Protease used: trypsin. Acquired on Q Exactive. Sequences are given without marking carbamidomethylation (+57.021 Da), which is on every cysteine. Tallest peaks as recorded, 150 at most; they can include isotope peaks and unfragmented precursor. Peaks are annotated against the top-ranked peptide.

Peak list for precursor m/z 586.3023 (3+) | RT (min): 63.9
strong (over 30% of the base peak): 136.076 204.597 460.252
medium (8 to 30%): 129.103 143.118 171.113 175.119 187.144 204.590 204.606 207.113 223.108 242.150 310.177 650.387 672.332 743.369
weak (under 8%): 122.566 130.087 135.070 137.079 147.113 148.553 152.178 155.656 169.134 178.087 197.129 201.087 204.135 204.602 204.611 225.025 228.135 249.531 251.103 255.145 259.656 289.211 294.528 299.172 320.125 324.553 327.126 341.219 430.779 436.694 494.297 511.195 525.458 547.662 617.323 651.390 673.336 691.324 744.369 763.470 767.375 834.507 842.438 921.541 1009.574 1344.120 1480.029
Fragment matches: 175.119 y_1, 255.145 y_2-NH3, 460.252 y_4, 672.332 y_6, 673.336 y_6 13C, 743.369 y_7, 744.369 y_7 13C, 842.438 y_8
Sequence: TAAEQGIMIVAPDTSPR, probability 90%
Molecular formula: C74H125N21O26S | Theoretical neutral mass: 1755.8825 Da | Precursor error: +1.4 ppm | Matched intensity: 16% | Order not shown by the fragments: T1-I9, P12-D13, T14-P16